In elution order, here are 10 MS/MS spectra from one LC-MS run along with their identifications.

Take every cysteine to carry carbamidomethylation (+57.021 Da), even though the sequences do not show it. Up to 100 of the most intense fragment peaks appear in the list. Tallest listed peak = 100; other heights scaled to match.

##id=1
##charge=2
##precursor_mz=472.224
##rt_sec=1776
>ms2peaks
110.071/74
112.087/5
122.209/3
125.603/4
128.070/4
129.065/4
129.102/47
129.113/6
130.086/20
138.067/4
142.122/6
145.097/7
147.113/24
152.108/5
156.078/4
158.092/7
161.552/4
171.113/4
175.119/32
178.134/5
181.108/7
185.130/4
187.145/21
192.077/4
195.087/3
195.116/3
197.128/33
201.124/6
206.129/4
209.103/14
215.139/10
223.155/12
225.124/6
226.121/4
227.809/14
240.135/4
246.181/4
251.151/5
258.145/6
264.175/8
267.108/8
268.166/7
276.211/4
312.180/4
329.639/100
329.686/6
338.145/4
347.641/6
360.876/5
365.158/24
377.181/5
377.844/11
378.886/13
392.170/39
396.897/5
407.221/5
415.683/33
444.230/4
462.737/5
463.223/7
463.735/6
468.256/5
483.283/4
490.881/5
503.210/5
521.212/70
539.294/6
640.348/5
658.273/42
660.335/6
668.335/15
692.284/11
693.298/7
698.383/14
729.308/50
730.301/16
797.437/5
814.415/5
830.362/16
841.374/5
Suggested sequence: LTAHEGCR (confident)
Order taken from the database: G6-C7
Fragment annotation: 110.07 is H immonium, 112.09 is R-NH3 immonium, 129.11 is R immonium, 158.09 is y1-NH3, 175.12 is y1, 181.11 is internal AH-CO, 187.15 is a2, 197.13 is b2-H2O, 209.10 is internal AH, 215.14 is b2, 267.11 is internal HE, 268.17 is b3-H2O, 329.64 is y5++, 338.15 is internal AHE, 365.16 is y6++, 392.17 is y3, 415.68 is y7++, 463.22 is precursor-H2O++, 503.21 is y4-H2O, 521.21 is y4, 658.27 is y5, 729.31 is y6, 830.36 is y7

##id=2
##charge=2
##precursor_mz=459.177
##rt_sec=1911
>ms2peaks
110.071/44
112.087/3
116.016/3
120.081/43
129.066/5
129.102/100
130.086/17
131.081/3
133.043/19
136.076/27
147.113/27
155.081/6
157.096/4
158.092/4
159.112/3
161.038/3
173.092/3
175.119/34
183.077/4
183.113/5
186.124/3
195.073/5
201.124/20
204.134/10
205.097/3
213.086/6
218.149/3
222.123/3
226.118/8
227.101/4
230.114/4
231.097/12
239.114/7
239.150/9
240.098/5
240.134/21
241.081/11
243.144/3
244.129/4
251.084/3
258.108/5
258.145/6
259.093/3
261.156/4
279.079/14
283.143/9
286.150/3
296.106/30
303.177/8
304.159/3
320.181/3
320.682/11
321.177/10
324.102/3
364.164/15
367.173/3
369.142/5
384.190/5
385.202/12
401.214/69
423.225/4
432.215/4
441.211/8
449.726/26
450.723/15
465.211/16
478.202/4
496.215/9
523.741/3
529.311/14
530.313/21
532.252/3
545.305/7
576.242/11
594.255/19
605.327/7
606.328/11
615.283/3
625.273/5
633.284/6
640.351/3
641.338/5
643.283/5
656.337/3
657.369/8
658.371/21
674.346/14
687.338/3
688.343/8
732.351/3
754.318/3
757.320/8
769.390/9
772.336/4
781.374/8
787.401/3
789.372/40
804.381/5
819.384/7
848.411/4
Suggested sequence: CYETCGK (confident)
From protein: Group XIIA secretory phospholipase A2 (Pla2g12a, Q9EPR2)
Order taken from the database: none
Fragment annotation: 129.10 is y1-H2O, 130.09 is y1-NH3, 133.04 is a1, 136.08 is Y immonium, 147.11 is y1, 186.12 is y2-H2O, 204.13 is y2, 296.11 is a2, 324.10 is b2, 364.16 is y3, 465.21 is y4, 576.24 is y5-H2O, 594.26 is y5, 757.32 is y6

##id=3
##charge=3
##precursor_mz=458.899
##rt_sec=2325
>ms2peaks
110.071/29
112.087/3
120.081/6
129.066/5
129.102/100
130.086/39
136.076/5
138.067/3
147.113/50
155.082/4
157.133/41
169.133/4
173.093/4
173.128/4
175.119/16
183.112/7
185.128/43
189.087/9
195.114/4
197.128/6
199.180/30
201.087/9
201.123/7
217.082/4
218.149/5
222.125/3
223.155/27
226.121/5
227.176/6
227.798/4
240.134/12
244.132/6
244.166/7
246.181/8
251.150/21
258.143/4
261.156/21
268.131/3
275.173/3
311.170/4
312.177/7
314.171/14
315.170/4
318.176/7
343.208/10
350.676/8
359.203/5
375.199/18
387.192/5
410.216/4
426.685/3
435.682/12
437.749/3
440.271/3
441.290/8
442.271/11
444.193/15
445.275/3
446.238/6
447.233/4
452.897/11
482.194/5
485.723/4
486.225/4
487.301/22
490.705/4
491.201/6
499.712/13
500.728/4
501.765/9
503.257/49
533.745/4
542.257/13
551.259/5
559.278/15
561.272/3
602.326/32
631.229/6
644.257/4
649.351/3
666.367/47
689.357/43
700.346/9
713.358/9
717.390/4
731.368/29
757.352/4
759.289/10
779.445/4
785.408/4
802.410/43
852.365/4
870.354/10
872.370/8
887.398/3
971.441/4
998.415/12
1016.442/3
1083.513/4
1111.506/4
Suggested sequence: EKDDREDQLVK (confident)
From protein: CAP-Gly domain-containing linker protein 1 (Clip1, Q922J3)
Order taken from the database: E1-K2, D4-D7, Q8-L9
Fragment annotation: 112.09 is R-NH3 immonium, 129.10 is y1-H2O, 130.09 is y1-NH3, 147.11 is y1, 240.13 is b2-H2O, 244.17 is y4++, 246.18 is y2, 258.14 is b2, 435.68 is b7-H2O++, 452.90 is precursor-H2O+++, 499.71 is b8-H2O++, 501.77 is y8++, 559.28 is y9++, 870.35 is b7-H2O, 998.42 is b8-H2O, 1111.51 is b9-H2O
Apparently also in the isolation window: IAEVGAGGNK (2+, m/z 458.25): 185.13 is b2, 261.16 is y2, 314.17 is b3, 318.18 is y3, 375.20 is y4, 446.24 is y5, 503.26 is y6, 602.33 is y7, 731.37 is y8, 802.41 is y9

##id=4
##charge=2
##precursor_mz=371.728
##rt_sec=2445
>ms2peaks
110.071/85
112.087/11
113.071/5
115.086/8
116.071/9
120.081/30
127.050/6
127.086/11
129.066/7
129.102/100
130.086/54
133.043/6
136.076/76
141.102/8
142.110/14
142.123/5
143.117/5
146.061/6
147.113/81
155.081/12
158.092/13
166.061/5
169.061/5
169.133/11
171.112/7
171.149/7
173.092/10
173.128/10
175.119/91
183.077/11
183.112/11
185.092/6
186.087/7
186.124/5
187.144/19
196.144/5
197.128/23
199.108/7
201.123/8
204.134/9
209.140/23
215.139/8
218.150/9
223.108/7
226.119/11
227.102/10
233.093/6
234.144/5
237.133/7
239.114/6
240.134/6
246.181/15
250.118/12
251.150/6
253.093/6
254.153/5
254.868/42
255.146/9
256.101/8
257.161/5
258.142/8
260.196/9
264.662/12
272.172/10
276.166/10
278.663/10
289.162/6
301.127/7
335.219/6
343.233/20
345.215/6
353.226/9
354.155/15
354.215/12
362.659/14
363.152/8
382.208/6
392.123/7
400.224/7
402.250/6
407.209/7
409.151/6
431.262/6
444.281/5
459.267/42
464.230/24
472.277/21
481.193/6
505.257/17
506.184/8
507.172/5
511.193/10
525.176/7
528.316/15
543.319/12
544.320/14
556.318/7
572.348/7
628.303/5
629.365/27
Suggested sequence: LGQTPVK (confident)
From protein: 2-(3-amino-3-carboxypropyl)histidine synthase subunit 2 (Dph2, Q9CR25)
Order taken from the database: none
Fragment annotation: 129.10 is y1-H2O, 130.09 is y1-NH3, 143.12 is a2, 147.11 is y1, 171.11 is b2, 246.18 is y2, 343.23 is y3, 382.21 is b4-H2O, 400.22 is b4, 444.28 is y4, 572.35 is y5, 629.37 is y6

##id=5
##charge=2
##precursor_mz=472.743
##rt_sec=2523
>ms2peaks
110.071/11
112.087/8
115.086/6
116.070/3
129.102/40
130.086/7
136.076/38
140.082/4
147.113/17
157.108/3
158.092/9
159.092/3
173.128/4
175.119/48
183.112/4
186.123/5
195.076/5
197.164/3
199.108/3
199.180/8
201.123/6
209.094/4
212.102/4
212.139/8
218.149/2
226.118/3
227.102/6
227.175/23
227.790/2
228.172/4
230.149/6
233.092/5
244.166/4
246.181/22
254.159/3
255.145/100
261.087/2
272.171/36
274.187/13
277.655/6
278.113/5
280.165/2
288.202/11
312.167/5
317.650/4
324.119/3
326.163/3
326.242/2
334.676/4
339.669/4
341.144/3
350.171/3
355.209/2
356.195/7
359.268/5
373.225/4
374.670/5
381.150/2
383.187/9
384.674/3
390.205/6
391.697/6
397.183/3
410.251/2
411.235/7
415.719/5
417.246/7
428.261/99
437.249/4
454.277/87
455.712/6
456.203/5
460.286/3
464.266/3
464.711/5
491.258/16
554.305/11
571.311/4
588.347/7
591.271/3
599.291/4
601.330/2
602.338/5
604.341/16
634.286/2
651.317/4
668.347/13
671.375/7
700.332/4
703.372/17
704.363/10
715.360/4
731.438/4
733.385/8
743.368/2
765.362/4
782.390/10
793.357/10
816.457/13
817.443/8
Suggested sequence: NPEITTNR (fairly confident)
From protein: Actin nucleation-promoting factor WASL (Wasl, Q91YD9)
Order taken from the database: T6-N7
Fragment annotation: 112.09 is R-NH3 immonium, 157.11 is y1-H2O, 158.09 is y1-NH3, 175.12 is y1, 195.08 is b2-NH3, 212.10 is b2, 324.12 is b3-NH3, 341.14 is b3, 390.21 is y3, 415.72 is y7++, 491.26 is y4, 604.34 is y5, 715.36 is y6-H2O, 733.39 is y6

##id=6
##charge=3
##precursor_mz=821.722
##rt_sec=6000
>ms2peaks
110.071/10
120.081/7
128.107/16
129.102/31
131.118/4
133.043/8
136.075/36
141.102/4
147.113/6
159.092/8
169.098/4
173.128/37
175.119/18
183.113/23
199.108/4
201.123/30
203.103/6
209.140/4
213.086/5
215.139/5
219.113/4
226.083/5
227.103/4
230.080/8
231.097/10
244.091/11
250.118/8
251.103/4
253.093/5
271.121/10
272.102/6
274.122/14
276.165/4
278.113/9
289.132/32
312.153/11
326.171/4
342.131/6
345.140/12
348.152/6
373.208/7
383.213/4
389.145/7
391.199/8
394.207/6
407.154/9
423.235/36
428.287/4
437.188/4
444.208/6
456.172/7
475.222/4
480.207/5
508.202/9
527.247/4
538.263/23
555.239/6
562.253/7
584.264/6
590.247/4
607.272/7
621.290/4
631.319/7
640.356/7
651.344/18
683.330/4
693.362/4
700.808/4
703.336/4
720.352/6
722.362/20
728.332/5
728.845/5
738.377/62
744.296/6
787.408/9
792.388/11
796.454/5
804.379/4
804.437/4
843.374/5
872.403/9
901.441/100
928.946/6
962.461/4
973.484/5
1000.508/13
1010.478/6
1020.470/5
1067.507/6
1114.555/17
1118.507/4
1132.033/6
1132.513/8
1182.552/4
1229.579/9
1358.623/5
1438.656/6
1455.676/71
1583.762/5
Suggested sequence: VTENYLCKPEDNVYSIDFTR (confident)
From protein: Protein unc-119 homolog B (Unc119b, Q8C4B4)
Order taken from the database: none
Fragment annotation: 120.08 is F immonium, 133.04 is C(cam) immonium, 136.08 is Y immonium, 173.13 is a2, 175.12 is y1, 183.11 is b2-H2O, 199.11 is internal PE-CO, 201.12 is b2, 203.10 is internal TE-CO, 213.09 is internal TE-H2O, 226.08 is internal EN-H2O, 227.10 is internal PE, 231.10 is internal TE, 244.09 is internal EN, 250.12 is internal NY-CO, 251.10 is internal YS, 274.12 is internal LC, 276.17 is y2, 278.11 is internal NY, 289.13 is internal CK, 312.15 is b3-H2O, 342.13 is internal PED, 345.14 is internal TEN, 389.15 is internal ENY-H2O, 391.20 is internal NYL, 407.15 is internal ENY, 423.24 is y3, 437.19 is internal YLC, 444.21 is b4, 456.17 is internal PEDN, 508.20 is internal TENY, 538.26 is y4, 555.24 is internal PEDNV, 590.25 is b5-NH3, 607.27 is b5, 651.34 is y5, 703.34 is b6-NH3, 720.35 is b6, 738.38 is y6, 792.39 is y13++, 872.40 is y14++, 901.44 is y7, 928.95 is y15++, 1000.51 is y8, 1010.48 is y16++, 1067.51 is y17++, 1114.56 is y9, 1182.55 is y19++, 1229.58 is y10, 1358.62 is y11, 1438.66 is y12-NH3, 1455.68 is y12, 1583.76 is y13

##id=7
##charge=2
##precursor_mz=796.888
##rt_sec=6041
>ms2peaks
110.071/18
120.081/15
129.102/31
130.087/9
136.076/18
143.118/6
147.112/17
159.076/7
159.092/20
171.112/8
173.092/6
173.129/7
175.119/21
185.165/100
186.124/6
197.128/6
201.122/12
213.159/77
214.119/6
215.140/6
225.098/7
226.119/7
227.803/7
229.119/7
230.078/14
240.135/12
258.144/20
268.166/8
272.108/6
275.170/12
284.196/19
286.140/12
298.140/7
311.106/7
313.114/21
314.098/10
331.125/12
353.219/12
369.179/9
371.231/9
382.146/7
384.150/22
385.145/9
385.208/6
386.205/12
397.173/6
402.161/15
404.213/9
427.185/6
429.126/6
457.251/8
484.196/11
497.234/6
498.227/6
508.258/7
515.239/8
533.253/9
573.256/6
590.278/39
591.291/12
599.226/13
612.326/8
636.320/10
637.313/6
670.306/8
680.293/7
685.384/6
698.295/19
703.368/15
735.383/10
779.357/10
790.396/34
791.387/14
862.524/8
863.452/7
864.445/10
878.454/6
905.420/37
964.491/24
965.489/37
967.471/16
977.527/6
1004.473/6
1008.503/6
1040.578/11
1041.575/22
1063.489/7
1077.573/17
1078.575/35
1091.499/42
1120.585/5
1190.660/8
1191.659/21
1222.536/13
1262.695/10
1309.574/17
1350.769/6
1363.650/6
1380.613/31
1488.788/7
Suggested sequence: IVASMWDSLGEEQK (confident)
Order taken from the database: I1-V2
Fragment annotation: 129.10 is y1-H2O, 130.09 is y1-NH3, 143.12 is internal VA-CO, 147.11 is y1, 159.08 is internal AS, 159.09 is W immonium, 171.11 is internal VA, 173.13 is internal SL-CO, 185.17 is a2, 201.12 is internal SL, 213.16 is b2, 258.14 is y2-NH3, 275.17 is y2, 284.20 is b3, 353.22 is b4-H2O, 371.23 is b4, 386.21 is y3-H2O, 404.21 is y3, 515.24 is y4-H2O, 533.25 is y4, 573.26 is y5-NH3, 590.28 is y5, 703.37 is y6, 790.40 is y7, 905.42 is y8, 1091.50 is y9, 1222.54 is y10, 1309.57 is y11, 1380.61 is y12
Apparently also in the isolation window: DNTALLTQVQTTMR (2+, m/z 796.40): 175.12 is y1, 230.08 is b2, 331.13 is b3, 402.16 is b4, 508.26 is y4, 735.38 is y6, 964.49 is y8, 1077.57 is y9, 1190.66 is y10

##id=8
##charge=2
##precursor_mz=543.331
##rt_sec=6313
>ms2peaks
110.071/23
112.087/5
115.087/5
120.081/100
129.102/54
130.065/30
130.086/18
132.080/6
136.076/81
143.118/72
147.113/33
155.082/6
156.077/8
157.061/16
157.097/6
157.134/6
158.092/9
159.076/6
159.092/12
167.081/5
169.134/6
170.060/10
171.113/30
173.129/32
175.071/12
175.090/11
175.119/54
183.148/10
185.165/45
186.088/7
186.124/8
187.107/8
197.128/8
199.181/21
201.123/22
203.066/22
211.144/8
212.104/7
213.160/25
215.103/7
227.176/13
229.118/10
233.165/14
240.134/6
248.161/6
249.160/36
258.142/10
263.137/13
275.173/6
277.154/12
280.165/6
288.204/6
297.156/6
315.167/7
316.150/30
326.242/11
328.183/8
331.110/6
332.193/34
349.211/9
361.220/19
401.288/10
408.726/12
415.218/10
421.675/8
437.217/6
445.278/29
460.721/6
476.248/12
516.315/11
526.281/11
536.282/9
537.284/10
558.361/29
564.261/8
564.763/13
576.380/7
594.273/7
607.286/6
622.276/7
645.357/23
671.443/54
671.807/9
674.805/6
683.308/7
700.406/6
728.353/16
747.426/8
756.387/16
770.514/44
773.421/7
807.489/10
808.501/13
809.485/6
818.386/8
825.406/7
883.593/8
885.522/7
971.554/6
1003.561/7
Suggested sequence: SDIVLLLGQK (confident)
From protein: Tyrosine-protein kinase Fer (Fer, P70451)
Order taken from the database: S1-D2
Fragment annotation: 129.10 is y1-H2O, 130.09 is y1-NH3, 147.11 is y1, 175.07 is a2, 203.07 is b2, 258.14 is y2-NH3, 275.17 is y2, 315.17 is y3-NH3, 316.15 is b3, 326.24 is internal IVL, 332.19 is y3, 415.22 is b4, 445.28 is y4, 558.36 is y5, 671.44 is y6, 770.51 is y7, 883.59 is y8

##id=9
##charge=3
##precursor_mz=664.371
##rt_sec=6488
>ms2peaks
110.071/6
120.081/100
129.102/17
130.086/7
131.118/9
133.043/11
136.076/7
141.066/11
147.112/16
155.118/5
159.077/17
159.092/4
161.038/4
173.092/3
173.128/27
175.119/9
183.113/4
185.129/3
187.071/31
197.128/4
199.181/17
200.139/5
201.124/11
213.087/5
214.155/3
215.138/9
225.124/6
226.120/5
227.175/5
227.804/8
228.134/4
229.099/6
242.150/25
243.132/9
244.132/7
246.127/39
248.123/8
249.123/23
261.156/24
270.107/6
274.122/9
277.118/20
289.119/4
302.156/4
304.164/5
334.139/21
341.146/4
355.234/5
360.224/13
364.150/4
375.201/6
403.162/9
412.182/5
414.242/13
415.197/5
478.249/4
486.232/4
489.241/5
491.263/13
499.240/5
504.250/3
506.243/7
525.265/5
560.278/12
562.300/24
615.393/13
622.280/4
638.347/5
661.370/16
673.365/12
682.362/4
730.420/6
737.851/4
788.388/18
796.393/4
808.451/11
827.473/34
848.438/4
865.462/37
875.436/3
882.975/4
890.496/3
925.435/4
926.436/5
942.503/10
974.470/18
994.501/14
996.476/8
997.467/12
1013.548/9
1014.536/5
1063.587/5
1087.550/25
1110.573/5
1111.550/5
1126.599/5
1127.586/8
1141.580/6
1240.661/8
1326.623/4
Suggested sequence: LLGPDAAINLADPDGALAKR (confident)
From protein: Dynactin subunit 2 (Dctn2, Q99KJ8)
Order taken from the database: G3-A7, G15-K19
Fragment annotation: 175.12 is y1, 199.18 is a2, 227.18 is b2, 414.24 is y8++, 615.39 is y6, 638.35 is b7, 730.42 is y7, 827.47 is y8, 848.44 is b9-NH3, 865.46 is b9, 882.98 is y18++, 942.50 is y9, 1013.55 is y10, 1240.66 is y12
Apparently also in the isolation window: GEFEGFVAMVNK (2+, m/z 664.32): 147.11 is y1, 187.07 is b2, 261.16 is y2, 334.14 is b3, 360.22 is y3, 491.26 is y4, 562.30 is y5, 661.37 is y6, 994.50 is y9

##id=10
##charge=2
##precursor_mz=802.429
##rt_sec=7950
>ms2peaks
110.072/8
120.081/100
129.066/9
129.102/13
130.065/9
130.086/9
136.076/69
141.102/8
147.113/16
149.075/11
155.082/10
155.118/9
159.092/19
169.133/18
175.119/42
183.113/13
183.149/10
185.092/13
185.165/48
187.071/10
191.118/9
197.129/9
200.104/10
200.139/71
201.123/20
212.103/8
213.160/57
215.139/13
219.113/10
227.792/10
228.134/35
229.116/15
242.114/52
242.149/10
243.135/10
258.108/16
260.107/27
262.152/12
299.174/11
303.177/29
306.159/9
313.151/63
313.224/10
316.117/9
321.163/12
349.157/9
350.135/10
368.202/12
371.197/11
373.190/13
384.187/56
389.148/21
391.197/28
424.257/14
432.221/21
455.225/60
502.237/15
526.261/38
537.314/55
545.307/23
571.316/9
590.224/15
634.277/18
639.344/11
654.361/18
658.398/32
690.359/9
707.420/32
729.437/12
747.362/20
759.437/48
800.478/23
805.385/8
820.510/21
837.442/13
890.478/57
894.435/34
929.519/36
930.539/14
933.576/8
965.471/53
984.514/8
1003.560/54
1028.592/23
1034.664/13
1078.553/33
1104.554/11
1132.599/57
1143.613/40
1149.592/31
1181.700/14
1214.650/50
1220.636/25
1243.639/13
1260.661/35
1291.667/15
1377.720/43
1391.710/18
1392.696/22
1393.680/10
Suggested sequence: VLMQELMTLIEQR (confident)
From protein: MICAL-like protein 1 (Micall1, Q8BGT6)
Order taken from the database: V1-L2, T8-L9
Fragment annotation: 175.12 is y1, 185.17 is a2, 213.16 is b2, 303.18 is y2, 373.19 is internal LMQ, 389.15 is internal MQE, 432.22 is y3, 545.31 is y4, 759.44 is y6, 890.48 is y7, 1003.56 is y8, 1132.60 is y9, 1243.64 is y10-NH3, 1260.66 is y10, 1391.71 is y11

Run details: Biological source: Mus musculus. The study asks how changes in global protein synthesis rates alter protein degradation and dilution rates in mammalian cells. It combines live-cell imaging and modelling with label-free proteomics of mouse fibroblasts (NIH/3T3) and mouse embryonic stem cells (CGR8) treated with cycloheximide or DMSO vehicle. Digestion: trypsin. Note that the data were acquired on Orbitrap Exploris 480 with HCD fragmentation.